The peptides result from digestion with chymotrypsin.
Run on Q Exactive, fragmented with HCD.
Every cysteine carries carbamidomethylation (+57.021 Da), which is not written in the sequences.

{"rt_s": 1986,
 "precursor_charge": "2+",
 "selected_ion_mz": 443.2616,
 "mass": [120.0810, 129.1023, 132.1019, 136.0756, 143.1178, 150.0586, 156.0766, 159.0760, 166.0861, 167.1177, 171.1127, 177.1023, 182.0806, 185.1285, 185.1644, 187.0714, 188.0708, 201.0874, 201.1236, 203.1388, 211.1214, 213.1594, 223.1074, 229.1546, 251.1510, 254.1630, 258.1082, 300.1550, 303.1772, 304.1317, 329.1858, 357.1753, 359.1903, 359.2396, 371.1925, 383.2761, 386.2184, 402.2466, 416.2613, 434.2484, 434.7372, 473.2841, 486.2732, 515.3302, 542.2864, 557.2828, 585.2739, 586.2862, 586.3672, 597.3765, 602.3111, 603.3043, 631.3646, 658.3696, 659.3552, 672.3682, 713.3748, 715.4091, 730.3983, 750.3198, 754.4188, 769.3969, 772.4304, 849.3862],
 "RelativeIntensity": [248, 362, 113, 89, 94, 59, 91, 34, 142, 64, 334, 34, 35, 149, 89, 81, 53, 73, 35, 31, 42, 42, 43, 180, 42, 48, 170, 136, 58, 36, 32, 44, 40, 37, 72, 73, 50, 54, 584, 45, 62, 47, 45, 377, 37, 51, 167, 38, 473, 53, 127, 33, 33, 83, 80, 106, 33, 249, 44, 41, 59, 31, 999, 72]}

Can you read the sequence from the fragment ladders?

From precursor m/z 443.2616 and charge 2+, the neutral mass comes to 884.509 Da.

y ladder (C-terminus first), start = water + proton (19.018):
y1 132.1019: +113.0841 = L/I
y3 359.2396: +227.1377 = a gap, perhaps A + R, or L/I + N, or Q + V
y4 416.2613: +57.0217 = G
y5 515.3302: +99.0689 = V
y6 586.3672: +71.0370 = A
y7 715.4091: +129.0419 = E
y8 772.4304: +57.0213 = G
Mass difference, last y ion to MH+: 113.09 = L/I

Start at 1.007 (a proton) and follow the b series from the N-terminus:
b2 171.1127: +170.1054 = a gap, perhaps A + V, or G + L/I
b3 300.1550: +129.0423 = E
b4 371.1925: +71.0375 = A
b? 754.4188: +383.2263 = an unresolved gap
From the last b ion to the whole peptide (MH+, less water): 113.09 = L/I

What the steps support is LGEAVG[227.1377]L; they leave the rest open. L = Leu or Ile.

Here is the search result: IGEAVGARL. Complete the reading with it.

The gap of 227.1377 is AR, calculated 227.138.
Peptide mass: 884.508 Da (calculated).

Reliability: very strong
Ion assignments:
y8	772.4304
y4	416.2613
y6	586.3672
y5	515.3302
b2	171.1127
y7	715.4091
internal GEA	258.1082
b3	300.1550
y1	132.1019
a2	143.1178
internal GE	187.0714
internal EA	201.0874
b4	371.1925
b8	754.4188
internal GEAV	357.1753
y3	359.2396
internal GE-28	159.0760